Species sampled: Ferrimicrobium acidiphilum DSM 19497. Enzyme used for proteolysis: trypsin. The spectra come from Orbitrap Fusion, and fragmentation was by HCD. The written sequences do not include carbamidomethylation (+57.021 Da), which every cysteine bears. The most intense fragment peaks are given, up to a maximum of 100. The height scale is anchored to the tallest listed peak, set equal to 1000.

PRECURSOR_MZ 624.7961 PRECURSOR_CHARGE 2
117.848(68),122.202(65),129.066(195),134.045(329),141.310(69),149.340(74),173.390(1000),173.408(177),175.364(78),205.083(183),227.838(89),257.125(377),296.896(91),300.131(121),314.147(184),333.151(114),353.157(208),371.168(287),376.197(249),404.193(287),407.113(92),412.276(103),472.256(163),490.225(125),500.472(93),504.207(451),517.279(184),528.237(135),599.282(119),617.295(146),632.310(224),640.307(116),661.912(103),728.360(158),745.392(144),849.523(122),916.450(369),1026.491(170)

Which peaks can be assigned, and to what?
m/z 129.07: internal-GA
m/z 134.05: y1
m/z 205.08: y2
m/z 257.13: b3
m/z 376.20: a4
m/z 404.19: b4
m/z 504.21: y7
m/z 517.28: b5
m/z 599.28: y8-H2O
m/z 617.30: y8
m/z 632.31: b6
m/z 728.36: b7-NH3
m/z 745.39: b7
m/z 916.45: b10
m/z 1026.49: b12-H2O

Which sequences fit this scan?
{"AANFLDLGGGAGAD": "firm, 99%"}

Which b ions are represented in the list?
b3, b4, b5, b6, b7 and b10.

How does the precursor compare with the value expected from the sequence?
The calculated m/z is 624.7964, so the error is -0.5 ppm.

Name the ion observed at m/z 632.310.
What appears at m/z 632.310 is b6, namely the first 6 residues (AANFLD), charge 1+.